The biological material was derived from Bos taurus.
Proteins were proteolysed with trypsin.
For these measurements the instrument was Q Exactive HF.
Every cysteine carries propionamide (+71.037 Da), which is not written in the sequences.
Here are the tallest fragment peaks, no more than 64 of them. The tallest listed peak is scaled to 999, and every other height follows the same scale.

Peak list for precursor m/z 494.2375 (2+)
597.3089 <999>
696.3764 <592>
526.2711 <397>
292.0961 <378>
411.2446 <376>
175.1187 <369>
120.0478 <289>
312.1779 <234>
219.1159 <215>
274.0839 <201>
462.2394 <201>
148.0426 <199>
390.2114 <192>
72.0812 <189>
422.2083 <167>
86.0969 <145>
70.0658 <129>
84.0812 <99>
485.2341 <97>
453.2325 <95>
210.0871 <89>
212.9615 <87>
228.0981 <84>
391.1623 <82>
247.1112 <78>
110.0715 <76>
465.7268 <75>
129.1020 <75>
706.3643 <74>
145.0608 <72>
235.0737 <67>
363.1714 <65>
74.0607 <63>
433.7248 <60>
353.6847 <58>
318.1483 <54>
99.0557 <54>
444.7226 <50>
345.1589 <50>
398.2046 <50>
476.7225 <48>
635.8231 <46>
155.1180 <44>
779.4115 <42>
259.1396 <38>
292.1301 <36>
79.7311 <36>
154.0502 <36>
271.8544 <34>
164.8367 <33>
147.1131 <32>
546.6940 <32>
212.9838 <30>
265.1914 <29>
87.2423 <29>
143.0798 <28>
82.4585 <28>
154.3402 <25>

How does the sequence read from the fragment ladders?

Precursor m/z 494.2375 at 2+ works out to 986.460 Da neutral mass.

The y series goes from the C-terminus, and its starting value is water plus a proton (19.018):
y1 175.1187: +156.1009 = R
y2 312.1779: +137.0592 = H
y3 411.2446: +99.0667 = V
y4 526.2711: +115.0265 = D
y5 597.3089: +71.0378 = A
y6 696.3764: +99.0675 = V
Between the last y ion and the whole peptide (MH+): 291.09 = a stretch that the mass alone does not identify

b series, N-terminal residue first, counted from a proton (1.007):
b2 145.0608: +144.0535 = a gap that fits G + S (order open)
b3 292.0961: +147.0353 = M(+15.99)
b4 391.1623: +99.0662 = V

Result: {144.0535}M(+15.99)VADVHR, incomplete where a mass is shown.

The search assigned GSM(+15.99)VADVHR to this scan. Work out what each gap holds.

144.0535 Da is GS, whose residues add up to 144.053.
The whole peptide comes to 986.460 Da, against 986.460 measured.

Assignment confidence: 0.99
Matched peaks: immonium V 72.0812, immonium H 110.0715, b2+ 145.0608, y1+ 175.1187, M(+15.99)V-CO internal 219.1159, b3-CH4SO+ 228.0981, SM(+15.99) internal 235.0737, M(+15.99)V internal 247.1112, b3-H2O+ 274.0839, b3+ 292.0961, y2+ 312.1779, M(+15.99)VA internal 318.1483, a4+ 363.1714, y7-CH4SO++ 390.2114, b4+ 391.1623, b5-CH4SO+ 398.2046, y3+ 411.2446, y7++ 422.2083, y8-CH4SO++ 433.7248, parent-CH4SO++ 462.2394, y8++ 465.7268, parent-H2O++ 485.2341, y4+ 526.2711, y5+ 597.3089, y6+ 696.3764, y7-CH4SO+ 779.4115